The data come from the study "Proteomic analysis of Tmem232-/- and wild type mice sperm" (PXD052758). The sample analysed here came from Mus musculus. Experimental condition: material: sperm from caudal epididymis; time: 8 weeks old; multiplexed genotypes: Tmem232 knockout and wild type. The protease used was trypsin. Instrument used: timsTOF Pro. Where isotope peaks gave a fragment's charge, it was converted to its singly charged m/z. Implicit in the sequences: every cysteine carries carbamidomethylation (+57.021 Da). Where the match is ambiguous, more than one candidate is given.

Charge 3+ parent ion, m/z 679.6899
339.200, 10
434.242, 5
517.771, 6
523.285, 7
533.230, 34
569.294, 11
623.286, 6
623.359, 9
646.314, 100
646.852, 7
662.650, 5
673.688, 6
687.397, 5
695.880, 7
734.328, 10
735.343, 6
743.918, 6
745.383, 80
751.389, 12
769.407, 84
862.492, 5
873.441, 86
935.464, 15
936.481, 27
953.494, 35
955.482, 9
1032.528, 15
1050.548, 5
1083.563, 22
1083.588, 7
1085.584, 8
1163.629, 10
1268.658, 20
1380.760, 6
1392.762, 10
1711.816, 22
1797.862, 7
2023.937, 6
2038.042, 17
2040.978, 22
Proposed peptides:
1) KLDPDSIPSPIQVIENDR at M+1 - 90%
Modifications: none | Molecular formula: C88H146N24O31 | Protein match: SEC24 homolog D, COPII coat complex component (Sec24d, Q6NXL1) | Species: Mus musculus | Order not shown by the fragments: K1-D5, S6-I7, P8-S9, E15-R18
Peaks accounted for: {"339.200": "b3-H2O", "523.285": "int(PSPIQ)", "533.230": "y4", "569.294": "b5", "646.314": "y5", "673.688": "parent-NH3^3", "695.880": "b13^2", "745.383": "y6", "769.407": "b7", "873.441": "y7", "953.494": "b9", "1032.528": "b10-H2O", "1050.548": "b10", "1083.588": "y9", "1163.629": "b11"}